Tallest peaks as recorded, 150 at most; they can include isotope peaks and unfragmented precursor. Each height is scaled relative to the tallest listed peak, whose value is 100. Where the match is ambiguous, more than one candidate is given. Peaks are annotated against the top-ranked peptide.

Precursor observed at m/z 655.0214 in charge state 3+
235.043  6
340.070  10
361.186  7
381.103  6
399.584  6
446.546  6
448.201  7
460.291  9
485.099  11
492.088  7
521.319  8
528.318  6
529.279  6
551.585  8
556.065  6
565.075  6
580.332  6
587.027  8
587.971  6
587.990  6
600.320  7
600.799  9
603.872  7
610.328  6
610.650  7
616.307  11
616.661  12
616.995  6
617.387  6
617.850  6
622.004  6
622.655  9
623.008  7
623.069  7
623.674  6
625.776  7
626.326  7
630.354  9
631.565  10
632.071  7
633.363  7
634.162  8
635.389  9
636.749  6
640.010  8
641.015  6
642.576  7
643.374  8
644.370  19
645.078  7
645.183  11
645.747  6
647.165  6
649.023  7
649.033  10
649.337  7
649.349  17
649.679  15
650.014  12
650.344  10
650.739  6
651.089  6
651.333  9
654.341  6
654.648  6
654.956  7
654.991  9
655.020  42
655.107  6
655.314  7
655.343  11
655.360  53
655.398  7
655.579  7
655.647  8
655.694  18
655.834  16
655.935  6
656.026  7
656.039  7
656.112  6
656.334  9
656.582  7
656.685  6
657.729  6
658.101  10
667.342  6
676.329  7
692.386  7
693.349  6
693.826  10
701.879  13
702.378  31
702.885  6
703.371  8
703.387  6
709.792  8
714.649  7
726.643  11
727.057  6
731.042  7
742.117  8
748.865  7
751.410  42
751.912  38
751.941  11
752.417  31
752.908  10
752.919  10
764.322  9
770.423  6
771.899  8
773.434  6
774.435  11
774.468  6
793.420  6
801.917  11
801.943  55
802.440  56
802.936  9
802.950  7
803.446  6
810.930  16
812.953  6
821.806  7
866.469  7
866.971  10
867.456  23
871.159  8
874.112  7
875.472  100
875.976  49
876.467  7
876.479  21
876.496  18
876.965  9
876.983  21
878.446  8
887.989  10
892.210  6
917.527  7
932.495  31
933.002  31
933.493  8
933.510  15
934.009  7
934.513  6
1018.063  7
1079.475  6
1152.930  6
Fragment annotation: 361.186 is b3 | 460.291 is y4 | 580.332 is y10^2+ | 644.370 is y11^2+ | 649.023 is prec-H2O^3+ | 649.349 is prec-NH3^3+ | 649.679 is prec-NH3^3+ M+1 | 650.014 is prec-NH3^3+ M+2 | 650.344 is prec-NH3^3+ M+3 | 655.020 is prec^3+ | 676.329 is b6 | 701.879 is y12^2+ | 751.410 is y13^2+ | 751.912 is y13^2+ M+1 | 752.417 is y13^2+ M+2 | 752.919 is y13^2+ M+3 | 793.420 is y14-NH3^2+ | 801.943 is y14^2+ | 802.440 is y14^2+ M+1 | 802.936 is y14^2+ M+2 | 866.469 is y15-H2O^2+ | 866.971 is y15-NH3^2+ | 875.472 is y15^2+ | 875.976 is y15^2+ M+1 | 876.479 is y15^2+ M+2 | 876.983 is y15^2+ M+3 | 932.495 is y16^2+ | 933.002 is y16^2+ M+1 | 933.510 is y16^2+ M+2 | 934.009 is y16^2+ M+3
Candidate: VNFTVDQIRAIMDKKAN 0.99
Matched intensity: 41%
Protein match: Elongation factor 2 (Eef2, P58252)
Protein positions: 2-18
Observed mass: 1962.042 Da
Stretches of unproven order: I8-D13, K14-N17

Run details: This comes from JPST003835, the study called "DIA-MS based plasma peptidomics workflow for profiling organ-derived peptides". organism=Mus musculus. Conditions of this sample: material: liver; extract: endogenous peptide extract. These are peptides measured without any protease digest. MS instrument: timsTOF HT.